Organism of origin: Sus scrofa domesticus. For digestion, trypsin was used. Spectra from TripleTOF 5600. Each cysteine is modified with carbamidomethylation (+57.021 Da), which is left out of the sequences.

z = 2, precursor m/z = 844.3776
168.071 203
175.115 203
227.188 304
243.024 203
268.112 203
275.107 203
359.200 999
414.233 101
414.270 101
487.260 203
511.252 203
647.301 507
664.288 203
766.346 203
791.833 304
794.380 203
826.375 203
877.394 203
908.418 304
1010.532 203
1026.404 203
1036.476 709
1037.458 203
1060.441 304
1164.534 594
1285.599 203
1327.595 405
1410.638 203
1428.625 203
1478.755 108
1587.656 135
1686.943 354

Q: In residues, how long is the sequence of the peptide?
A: Residues: 14.

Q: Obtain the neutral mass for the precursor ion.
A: Take the m/z, subtract 1.00728, multiply what remains by 2, and you get 1686.741 Da.

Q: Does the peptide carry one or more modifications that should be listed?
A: None to report.

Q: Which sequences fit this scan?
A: ASTTYQQNFCQPSR 99%

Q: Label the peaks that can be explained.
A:
359.20,y3
487.26,y4
647.30,y5
664.29,y10(2+)
794.38,y6
908.42,y7
1036.48,y8
1164.53,y9
1327.60,y10
1410.64,y11-H2O
1428.63,y11

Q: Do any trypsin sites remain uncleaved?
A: Zero.

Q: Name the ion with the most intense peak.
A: The ion y3 gives the peak at m/z 359.200; it corresponds to the last 3 residues (PSR), charge 1+.

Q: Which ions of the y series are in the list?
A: y3, y4, y5, y6, y7, y8, y9, y10 and y11.